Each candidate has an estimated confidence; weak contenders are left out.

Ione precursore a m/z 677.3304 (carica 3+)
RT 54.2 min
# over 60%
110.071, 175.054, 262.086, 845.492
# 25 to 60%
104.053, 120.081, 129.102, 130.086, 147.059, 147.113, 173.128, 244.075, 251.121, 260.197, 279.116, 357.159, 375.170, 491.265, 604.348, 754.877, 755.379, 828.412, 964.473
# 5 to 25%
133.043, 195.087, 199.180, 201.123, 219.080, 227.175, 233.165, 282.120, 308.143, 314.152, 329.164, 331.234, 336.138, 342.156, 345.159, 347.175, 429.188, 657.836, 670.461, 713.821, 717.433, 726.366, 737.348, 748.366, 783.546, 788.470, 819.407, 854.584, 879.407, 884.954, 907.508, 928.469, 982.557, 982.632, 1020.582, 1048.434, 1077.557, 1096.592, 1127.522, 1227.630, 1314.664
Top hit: [Carbamyl]-MSIFGHSMGGHGALIC[Carbamidomethyl]ALK
Confidence: almost certain
Mods: carbamylation on the N-terminus and carbamidomethylation on C16; Molecular formula: C87H140N26O24S3; Monoisotopic mass: 2028.9696 Da; Intensity explained: 80%; Bond coverage: 17 of 18; Observed mass: 2028.969 Da
Fragment ions:
| m/z | ion |
|---|---|
| 147.113 | y1 |
| 260.197 | y2 |
| 331.234 | y3 |
| 491.265 | y4 |
| 604.348 | y5 |
| 717.433 | y6 |
| 788.470 | y7 |
| 845.492 | y8 |
| 982.557 | y9 |
| 1096.592 | y11 |
| 1227.630 | y12 |
| 1314.664 | y13 |
| 657.836 | y13^2 |
| 726.366 | y14^2 |
| 754.877 | y15^2 |
| 828.412 | y16^2 |
| 884.954 | y17^2 |
| 928.469 | y18^2 |
| 175.054 | b1 |
| 262.086 | b2 |
| 375.170 | b3 |
| 1048.434 | b10 |
| 713.821 | b14^2 |
| 129.102 | y1-18 |
| 130.086 | y1-17 |
| 819.407 | y16-18^2 |
| 244.075 | b2-18 |
| 357.159 | b3-18 |
| 147.059 | a1 |
| 347.175 | a3 |
| 173.128 | internal SI-28 |
| 195.087 | internal GH |
| 199.180 | internal LI-28 |
| 201.123 | internal SI |
| 219.080 | internal SM |
| 227.175 | internal LI |
| 282.120 | internal GHS |
| 342.156 | internal FGH |
| 345.159 | internal IC[Carbamidomethyl]A |
| 429.188 | internal FGHS |
| 104.053 | M immonium |
| 110.071 | H immonium |
| 120.081 | F immonium |
| 133.043 | C(cam) immonium |
| 755.379 | y15^2 13C |

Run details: The sample material stems from Homo sapiens. Conditions of this sample: clinical group: histologically normal; time: adult; material: CD4+ T cells; extract: basic reversed-phase peptide fractionation; method: basic reversed-phase fractionation, LTQ Orbitrap Velos; fraction: 03. The enzyme used for digestion was trypsin. Fragmentation technique: HCD.